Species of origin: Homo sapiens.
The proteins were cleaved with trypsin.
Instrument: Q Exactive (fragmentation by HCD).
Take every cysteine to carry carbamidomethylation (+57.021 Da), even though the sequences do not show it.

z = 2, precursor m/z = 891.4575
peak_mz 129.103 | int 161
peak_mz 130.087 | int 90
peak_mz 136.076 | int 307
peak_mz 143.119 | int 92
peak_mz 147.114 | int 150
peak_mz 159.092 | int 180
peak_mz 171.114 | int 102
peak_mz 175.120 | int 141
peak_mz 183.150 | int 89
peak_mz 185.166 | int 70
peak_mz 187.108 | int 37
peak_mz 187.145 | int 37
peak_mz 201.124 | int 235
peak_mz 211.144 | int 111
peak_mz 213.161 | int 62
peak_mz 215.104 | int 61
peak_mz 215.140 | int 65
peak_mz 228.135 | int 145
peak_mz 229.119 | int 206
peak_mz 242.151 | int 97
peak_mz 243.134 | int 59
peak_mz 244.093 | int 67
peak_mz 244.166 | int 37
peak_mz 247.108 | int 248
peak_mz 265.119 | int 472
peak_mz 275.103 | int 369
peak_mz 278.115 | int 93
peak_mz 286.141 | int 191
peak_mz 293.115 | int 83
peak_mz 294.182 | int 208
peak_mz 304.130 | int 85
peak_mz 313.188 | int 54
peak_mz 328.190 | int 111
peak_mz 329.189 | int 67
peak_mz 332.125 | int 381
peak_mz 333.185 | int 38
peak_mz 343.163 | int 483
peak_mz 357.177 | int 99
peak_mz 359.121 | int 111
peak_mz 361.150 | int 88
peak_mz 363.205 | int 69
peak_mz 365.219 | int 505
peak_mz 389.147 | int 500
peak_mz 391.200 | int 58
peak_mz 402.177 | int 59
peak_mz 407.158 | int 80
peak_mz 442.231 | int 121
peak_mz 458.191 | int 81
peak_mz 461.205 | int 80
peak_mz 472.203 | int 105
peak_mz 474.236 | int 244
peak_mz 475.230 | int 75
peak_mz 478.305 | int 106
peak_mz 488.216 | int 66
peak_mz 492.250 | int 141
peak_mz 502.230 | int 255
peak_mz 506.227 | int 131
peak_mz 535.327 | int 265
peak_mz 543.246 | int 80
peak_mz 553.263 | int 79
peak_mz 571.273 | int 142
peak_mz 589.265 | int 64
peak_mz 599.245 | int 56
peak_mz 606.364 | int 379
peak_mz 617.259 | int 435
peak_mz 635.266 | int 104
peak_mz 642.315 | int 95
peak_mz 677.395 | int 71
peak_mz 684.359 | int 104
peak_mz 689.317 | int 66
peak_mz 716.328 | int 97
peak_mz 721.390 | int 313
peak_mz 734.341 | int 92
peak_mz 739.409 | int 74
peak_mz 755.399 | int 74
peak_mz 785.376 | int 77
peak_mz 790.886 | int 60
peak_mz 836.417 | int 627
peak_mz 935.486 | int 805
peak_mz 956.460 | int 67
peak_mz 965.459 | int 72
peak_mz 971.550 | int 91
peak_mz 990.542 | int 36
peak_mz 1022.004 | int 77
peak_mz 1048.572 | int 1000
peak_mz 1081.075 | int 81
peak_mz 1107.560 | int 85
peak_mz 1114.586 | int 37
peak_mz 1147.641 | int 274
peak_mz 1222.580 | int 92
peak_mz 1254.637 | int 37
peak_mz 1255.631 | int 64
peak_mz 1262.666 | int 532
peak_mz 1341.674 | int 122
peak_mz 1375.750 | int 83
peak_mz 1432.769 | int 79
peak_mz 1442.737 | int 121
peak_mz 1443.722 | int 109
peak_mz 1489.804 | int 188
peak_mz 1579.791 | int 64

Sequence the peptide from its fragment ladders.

The neutral mass of the precursor (m/z 891.4575, 2+) is 1780.900 Da.

In the y series, reading runs from the C-terminus and begins at water plus a proton (19.018):
y1 147.114: +128.096 = K
y2 294.182: +147.068 = F
y3 365.219: +71.037 = A
y4 478.305: +113.086 = L/I
y5 535.327: +57.022 = G
y6 606.364: +71.037 = A
y7 721.390: +115.026 = maybe D
y8 836.417: +115.027 = maybe D
y9 935.486: +99.069 = V
y10 1048.572: +113.086 = L/I
y11 1147.641: +99.069 = V
y12 1262.666: +115.025 = D
y13 1375.750: +113.084 = L/I
y14 1432.769: +57.019 = G
y15 1489.804: +57.035 = G
The gap from the last y ion to the whole peptide (MH+) is 292.10, which corresponds to a gap that fits E + Y (order open)

b series | from N-terminus | start H+ (1.007):
b2 293.115: +292.108 = a gap that fits E + Y (order open)
b 407.158: +114.043 = maybe N, or G + G
b 635.266: +228.108 = a gap that fits D + L/I, or E + V, or M + P (order open)
b 734.341: +99.075 = V

So far the sequence reads [292.108 Da]GGLDVLV[115.027 Da][115.026 Da]AGLAFK, with masses in place of the unread parts. Leu and Ile weigh the same, so both are written L.

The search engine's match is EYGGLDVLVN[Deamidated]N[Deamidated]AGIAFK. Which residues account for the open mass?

- EY: calculated 292.106, observed 292.108
- N[Deamidated]: calculated 115.027, observed 115.027
- N[Deamidated]: calculated 115.027, observed 115.026
Total: 1780.888 Da calculated, 1780.900 Da from the precursor.

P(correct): 0.99
What each peak is:
y1-H2O+	129.103
y1-NH3+	130.087
imm. Y	136.076
int(GL-CO)	143.119
y1+	147.114
int(GL)	171.114
int(VL-CO)	185.166
int(DV-CO)	187.108
int(LD-CO)	201.124
int(VL)	213.161
int(DV)	215.104
int(GGL)	228.135
int(LD)	229.119
int(AGI)	242.151
int(N[Deamidated]AG)	244.093
a2+	265.119
b2-H2O+	275.103
int(YGG)	278.115
int(GLD)	286.141
b2+	293.115
y2+	294.182
int(AGIA)	313.188
int(LDV)	328.190
b3-H2O+	332.125
int(GGLD)	343.163
int(N[Deamidated]AGI)	357.177
int(N[Deamidated]N[Deamidated]AG)	359.121
y3+	365.219
b4-H2O+	389.147
int(YGGL)	391.200
b4+	407.158
y4+	478.305
b5-H2O+	502.230
y5+	535.327
y6+	606.364
b6-H2O+	617.259
b6+	635.266
b7-H2O+	716.328
y7+	721.390
b7+	734.341
y8+	836.417
y9+	935.486
y10+	1048.572
y11+	1147.641
y12+	1262.666
y13+	1375.750
y14+	1432.769
y15+	1489.804